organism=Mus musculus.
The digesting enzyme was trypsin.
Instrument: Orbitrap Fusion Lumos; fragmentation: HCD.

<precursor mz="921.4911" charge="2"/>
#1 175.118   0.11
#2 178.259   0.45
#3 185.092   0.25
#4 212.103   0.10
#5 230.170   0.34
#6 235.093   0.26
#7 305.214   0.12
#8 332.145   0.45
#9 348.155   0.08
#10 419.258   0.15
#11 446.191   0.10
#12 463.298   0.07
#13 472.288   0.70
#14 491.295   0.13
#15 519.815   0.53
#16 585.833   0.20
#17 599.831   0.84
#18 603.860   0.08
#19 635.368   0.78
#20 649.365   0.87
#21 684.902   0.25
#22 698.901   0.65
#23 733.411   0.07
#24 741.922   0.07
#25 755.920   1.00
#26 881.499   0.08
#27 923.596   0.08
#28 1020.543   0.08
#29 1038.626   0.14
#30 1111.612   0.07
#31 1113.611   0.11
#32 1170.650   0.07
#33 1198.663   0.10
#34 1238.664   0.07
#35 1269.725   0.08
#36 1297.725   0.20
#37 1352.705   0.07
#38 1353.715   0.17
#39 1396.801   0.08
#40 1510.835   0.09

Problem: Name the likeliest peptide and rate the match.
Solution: (tmtpro)-WK(tmtpro)DC(cam)VVNPSE
Confidence in the match: confident, 99%
Competing matches: none found

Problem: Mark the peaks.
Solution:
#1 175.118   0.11 [?]
#2 178.259   0.45 [?]
#3 185.092   0.25 [PS internal]
#4 212.103   0.10 [NP internal]
#5 230.170   0.34 [?]
#6 235.093   0.26 [y2]
#7 305.214   0.12 [tag ion]
#8 332.145   0.45 [y3]
#9 348.155   0.08 [?]
#10 419.258   0.15 [?]
#11 446.191   0.10 [y4]
#12 463.298   0.07 [a1]
#13 472.288   0.70 [?]
#14 491.295   0.13 [b1]
#15 519.815   0.53 [?]
#16 585.833   0.20 [?]
#17 599.831   0.84 [?]
#18 603.860   0.08 [?]
#19 635.368   0.78 [?]
#20 649.365   0.87 [b5²⁺]
#21 684.902   0.25 [?]
#22 698.901   0.65 [b6²⁺]
#23 733.411   0.07 [?]
#24 741.922   0.07 [?]
#25 755.920   1.00 [b7²⁺]
#26 881.499   0.08 [?]
#27 923.596   0.08 [b2]
#28 1020.543   0.08 [?]
#29 1038.626   0.14 [b3]
#30 1111.612   0.07 [?]
#31 1113.611   0.11 [?]
#32 1170.650   0.07 [?]
#33 1198.663   0.10 [b4]
#34 1238.664   0.07 [?]
#35 1269.725   0.08 [a5]
#36 1297.725   0.20 [b5]
#37 1352.705   0.07 [?]
#38 1353.715   0.17 [?]
#39 1396.801   0.08 [b6]
#40 1510.835   0.09 [b7]

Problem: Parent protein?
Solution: Threonine synthase-like 2 (Thnsl2, Q80W22), residues 474 to 483.

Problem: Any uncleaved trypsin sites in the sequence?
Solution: 1 missed, following K2.

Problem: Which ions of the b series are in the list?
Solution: b1, b2, b3, b4, b5, b6 and b7.

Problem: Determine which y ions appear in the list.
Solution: y2, y3 and y4.